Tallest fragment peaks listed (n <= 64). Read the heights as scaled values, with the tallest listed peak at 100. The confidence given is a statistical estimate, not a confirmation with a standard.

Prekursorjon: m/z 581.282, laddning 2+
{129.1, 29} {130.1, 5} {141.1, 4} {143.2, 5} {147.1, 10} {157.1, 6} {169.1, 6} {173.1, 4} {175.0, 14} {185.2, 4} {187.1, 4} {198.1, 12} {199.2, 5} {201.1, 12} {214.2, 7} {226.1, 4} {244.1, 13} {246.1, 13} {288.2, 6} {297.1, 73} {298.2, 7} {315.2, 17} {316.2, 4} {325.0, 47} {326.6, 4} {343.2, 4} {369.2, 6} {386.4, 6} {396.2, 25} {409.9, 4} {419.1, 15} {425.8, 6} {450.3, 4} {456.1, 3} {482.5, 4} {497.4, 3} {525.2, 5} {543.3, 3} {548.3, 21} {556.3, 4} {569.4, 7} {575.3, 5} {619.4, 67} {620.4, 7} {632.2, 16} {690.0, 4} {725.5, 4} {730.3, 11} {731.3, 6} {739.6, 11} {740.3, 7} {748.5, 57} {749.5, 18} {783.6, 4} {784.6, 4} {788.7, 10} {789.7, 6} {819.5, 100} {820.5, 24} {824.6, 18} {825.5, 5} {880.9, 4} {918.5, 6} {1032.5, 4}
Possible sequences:
- EGGVAEAEMLR - near certain
Molecular formula: C47H80N14O18S
Monoisotopic mass: 1160.5496 Da
Intensity explained: 53%
Protein: Phosphoribosylformylglycinamidine cyclo-ligase (purM, A0AAX3WL74)
Species: Methylorubrum extorquens
Precursor neutral mass: 1160.549 Da
Fragment assignments: y1 +R 175.0, y2 +L 288.2, y3 +M 419.1, y4 +E 548.3, y5 +A 619.4, y6 +E 748.5, y7 +A 819.5, y8 +V 918.5, y10 +GG 1032.5, b2 +EG 187.1, b3 +G 244.1, b4 +V 343.2, b6 +AE 543.3, y1-18 157.1, y6-18 730.3, b2-18 169.1, b3-18 226.1, b5-18 396.2, b6-18 525.2, a4 315.2, y5 isotope 620.4, y6 isotope 749.5, y7 isotope 820.5

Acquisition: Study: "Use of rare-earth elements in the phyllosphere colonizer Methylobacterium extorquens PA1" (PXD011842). Source organism: Methylorubrum extorquens PA1. Recorded for this sample: strain: PA1; material: bacterial cells. The protein sample was treated with trypsin for digestion. For these measurements the instrument was Orbitrap Fusion and fragmentation was done by HCD. Expect fragment mass errors of up to 0.5 m/z.